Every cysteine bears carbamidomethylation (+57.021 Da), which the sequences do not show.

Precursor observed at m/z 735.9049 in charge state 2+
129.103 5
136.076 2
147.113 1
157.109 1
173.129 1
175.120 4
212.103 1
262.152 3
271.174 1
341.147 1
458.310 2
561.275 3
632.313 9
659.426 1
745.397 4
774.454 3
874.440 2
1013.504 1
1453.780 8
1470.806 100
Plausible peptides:
1. RQALEQSAEGLIR (60%)
Ion assignments: precursor (1470.81) | y1 (175.12) | y4 (458.31) | b9 (1013.50) | y1-H2O (157.11) | y2-NH3 (271.17)

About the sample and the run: Sample organism: Mus musculus. Cleavage enzyme: trypsin. The instrument in this experiment was Q Exactive HF. The software merged each recognised isotope cluster into one peak at charge 1.